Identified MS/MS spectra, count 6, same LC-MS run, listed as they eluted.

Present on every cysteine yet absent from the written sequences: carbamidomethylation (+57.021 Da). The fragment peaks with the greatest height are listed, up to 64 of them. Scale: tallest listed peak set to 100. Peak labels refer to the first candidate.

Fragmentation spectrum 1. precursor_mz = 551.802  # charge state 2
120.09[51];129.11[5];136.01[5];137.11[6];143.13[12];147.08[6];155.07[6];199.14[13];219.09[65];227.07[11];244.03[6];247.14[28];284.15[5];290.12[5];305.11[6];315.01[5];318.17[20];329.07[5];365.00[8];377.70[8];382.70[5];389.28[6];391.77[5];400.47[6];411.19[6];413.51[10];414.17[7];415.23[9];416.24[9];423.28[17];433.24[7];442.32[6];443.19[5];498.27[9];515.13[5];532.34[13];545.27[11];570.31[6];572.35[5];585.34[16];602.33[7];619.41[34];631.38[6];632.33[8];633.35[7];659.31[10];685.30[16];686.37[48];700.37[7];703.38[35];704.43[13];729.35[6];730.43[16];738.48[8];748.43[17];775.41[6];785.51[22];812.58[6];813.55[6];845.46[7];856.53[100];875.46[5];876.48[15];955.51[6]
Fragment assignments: 155.07 [y1] | 411.19 [y4] | 498.27 [y5] | 585.34 [y6] | 686.37 [y7] | 785.51 [y8] | 856.53 [y9] | 955.51 [y10] | 247.14 [b2] | 318.17 [b3] | 137.11 [y1-H2O] | 219.09 [a2] | 290.12 [a3] | 389.28 [a4]
Peptide matches:
1. FVAVTSSNAAK[+8.0142] - confident
Modifications: a heavy SILAC label on K11
Calculated monoisotopic mass: 1101.5910 Da
Backbone bonds with an ion: 8 of 10

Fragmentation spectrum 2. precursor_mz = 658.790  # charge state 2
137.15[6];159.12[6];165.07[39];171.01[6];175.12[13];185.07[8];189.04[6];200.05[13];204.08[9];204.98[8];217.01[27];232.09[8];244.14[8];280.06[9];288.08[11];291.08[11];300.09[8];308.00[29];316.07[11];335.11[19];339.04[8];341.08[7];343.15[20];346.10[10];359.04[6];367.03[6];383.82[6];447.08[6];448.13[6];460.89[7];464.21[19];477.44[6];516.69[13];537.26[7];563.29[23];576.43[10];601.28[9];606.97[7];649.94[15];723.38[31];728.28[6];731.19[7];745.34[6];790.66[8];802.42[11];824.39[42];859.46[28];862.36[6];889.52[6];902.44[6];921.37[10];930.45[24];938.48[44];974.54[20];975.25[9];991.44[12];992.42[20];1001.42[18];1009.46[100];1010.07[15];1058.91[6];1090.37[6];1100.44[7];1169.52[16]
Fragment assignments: 185.07 [y1] | 300.09 [y2] | 601.28 [y4] | 745.34 [y6] | 802.42 [y7] | 859.46 [y8] | 930.45 [y9] | 1001.42 [y10] | 1100.44 [y11] | 217.01 [b2] | 316.07 [b3] | 902.44 [b10] | 728.28 [y6-NH3] | 189.04 [a2] | 288.08 [a3] | 649.94 [p-H2O++] | 159.12 [W immonium]
Peptide matches:
1. SEVAAGGGSWDDR[+10.0083] - confident
Modifications: a heavy SILAC label on R13
Calculated monoisotopic mass: 1315.5668 Da
Backbone bonds with an ion: 10 of 12

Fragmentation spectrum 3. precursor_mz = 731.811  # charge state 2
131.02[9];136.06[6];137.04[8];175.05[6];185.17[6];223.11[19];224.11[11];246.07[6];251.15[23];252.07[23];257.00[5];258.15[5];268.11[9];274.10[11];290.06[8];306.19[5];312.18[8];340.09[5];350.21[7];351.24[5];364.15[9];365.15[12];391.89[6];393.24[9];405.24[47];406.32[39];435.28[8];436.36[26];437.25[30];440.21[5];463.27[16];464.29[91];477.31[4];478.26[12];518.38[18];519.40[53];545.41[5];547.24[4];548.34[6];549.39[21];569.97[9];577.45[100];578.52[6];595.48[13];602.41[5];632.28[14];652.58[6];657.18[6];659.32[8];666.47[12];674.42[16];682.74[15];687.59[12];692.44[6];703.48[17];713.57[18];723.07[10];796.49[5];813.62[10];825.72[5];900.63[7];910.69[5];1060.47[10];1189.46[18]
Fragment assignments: 340.09 [y3] | 437.25 [y4] | 813.62 [y7] | 1060.47 [y9] | 1189.46 [y10] | 595.48 [y10++] | 274.10 [b2] | 137.04 [y1-H2O] | 796.49 [y7-NH3] | 632.28 [b5-H2O] | 246.07 [a2] | 666.47 [y6 or y11-H2O++] | 723.07 [p-H2O++]
Peptide matches:
1. LCECSFNDPNAK[+8.0142] - fairly confident
Modifications: a heavy SILAC label on K12
Calculated monoisotopic mass: 1461.6108 Da
Backbone bonds with an ion: 5 of 11

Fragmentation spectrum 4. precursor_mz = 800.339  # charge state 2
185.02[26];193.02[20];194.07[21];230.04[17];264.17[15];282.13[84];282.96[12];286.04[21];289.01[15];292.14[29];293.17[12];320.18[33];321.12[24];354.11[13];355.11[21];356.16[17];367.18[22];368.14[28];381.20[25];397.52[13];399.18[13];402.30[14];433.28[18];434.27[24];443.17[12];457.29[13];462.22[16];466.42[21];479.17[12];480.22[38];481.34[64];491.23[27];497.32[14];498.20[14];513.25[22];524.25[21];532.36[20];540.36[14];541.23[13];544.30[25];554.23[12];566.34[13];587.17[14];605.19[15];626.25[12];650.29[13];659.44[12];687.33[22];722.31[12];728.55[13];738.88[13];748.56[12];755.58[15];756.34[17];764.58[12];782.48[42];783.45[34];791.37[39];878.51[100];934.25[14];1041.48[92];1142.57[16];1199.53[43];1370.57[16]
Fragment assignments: 185.02 [y1] | 282.13 [y2] | 381.20 [y3] | 544.30 [y4] | 878.51 [y7] | 1041.48 [y8] | 1142.57 [y9] | 1199.53 [y10] | 1370.57 [y12] | 230.04 [b2] | 722.31 [b7] | 264.17 [y2-H2O]
Peptide matches:
1. DNGNGTYSCSYVPR[+10.0083] - confident
Modifications: a heavy SILAC label on R14
Calculated monoisotopic mass: 1598.6659 Da
Backbone bonds with an ion: 9 of 13

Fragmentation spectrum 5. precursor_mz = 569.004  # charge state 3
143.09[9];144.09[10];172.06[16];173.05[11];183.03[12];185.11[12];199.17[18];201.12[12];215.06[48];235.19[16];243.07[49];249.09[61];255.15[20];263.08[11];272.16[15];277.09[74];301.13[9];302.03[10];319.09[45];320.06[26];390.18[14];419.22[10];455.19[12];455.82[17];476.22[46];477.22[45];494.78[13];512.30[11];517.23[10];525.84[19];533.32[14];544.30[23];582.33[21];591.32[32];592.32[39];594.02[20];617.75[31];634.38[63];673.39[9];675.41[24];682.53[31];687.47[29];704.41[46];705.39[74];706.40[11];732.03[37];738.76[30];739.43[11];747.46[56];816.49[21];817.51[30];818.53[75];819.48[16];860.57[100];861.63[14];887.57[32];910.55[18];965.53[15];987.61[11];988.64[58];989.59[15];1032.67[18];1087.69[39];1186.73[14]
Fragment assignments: 687.47 [y6] | 816.49 [y7] | 887.57 [y8] | 988.64 [y9] | 494.78 [y9++] | 1087.69 [y10] | 544.30 [y10++] | 1186.73 [y11] | 594.02 [y11++] | 675.41 [y12++] | 732.03 [y13++] | 243.07 [b2] | 818.53 [b7] | 215.06 [a2] | 819.48 [b7 13C] | 989.59 [y9 13C]
Peptide matches:
1. LEIYVVTAEGLR[+10.0083]PVK[+8.0142] - confident
Modifications: a heavy SILAC label on R12 and a heavy SILAC label on K15
Calculated monoisotopic mass: 1703.9941 Da
Backbone bonds with an ion: 8 of 14

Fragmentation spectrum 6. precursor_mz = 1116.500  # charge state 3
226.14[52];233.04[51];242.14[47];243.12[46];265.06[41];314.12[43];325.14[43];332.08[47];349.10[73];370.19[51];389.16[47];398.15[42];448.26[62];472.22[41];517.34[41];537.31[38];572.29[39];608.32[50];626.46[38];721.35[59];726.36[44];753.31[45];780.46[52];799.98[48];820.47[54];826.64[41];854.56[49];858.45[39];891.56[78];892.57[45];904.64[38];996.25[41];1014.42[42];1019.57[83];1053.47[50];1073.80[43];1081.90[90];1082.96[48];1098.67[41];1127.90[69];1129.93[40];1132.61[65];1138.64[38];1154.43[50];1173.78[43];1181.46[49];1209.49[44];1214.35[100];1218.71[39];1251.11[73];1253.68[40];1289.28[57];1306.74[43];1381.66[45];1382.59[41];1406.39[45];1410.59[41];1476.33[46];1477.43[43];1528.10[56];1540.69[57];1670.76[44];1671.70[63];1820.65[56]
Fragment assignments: 242.14 [y2] | 370.19 [y3] | 608.32 [y5] | 721.35 [y6] | 820.47 [y7] | 891.56 [y8] | 1019.57 [y9] | 1132.61 [y10] | 1410.59 [y12] | 1053.47 [y18++] | 1081.90 [y19++] | 1138.64 [y20++] | 1253.68 [y22++] | 1289.28 [y23++] | 1406.39 [y25++] | 1528.10 [y27++] | 537.31 [b4] | 753.31 [b6-H2O] | 265.06 [a2] | 892.57 [y8 13C]
Peptide matches:
1. YEPFSFADDIGSNNCGYYDLQAVLTHQGR[+10.0083] - confident
Modifications: a heavy SILAC label on R29
Calculated monoisotopic mass: 3346.4865 Da
Backbone bonds with an ion: 16 of 28

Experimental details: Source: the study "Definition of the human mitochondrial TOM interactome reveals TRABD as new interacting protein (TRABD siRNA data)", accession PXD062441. Sample: Homo sapiens. The study maps the human mitochondrial TOM complex interactome and identifies TRABD as a new interactor. In this dataset, HEK293 cells were treated with TRABD siRNA or non-targeting siRNA, SILAC labelled, and lysates were mixed to measure the effect of TRABD knockdown on the cellular proteome, in four biological replicates with a label switch. Conditions of this sample: strain: HEK293 Flp-In T-REx; material: whole cell lysate; medium: SILAC DMEM high glucose with 10% dialyzed FBS; time: 72 h after siRNA transfection; silac mix: TRABD siRNA versus non-targeting siRNA. Enzyme: trypsin. MS/MS on Orbitrap Ascend, fragmentation by HCD. Low-resolution MS/MS; allow 0.5 m/z on fragment masses.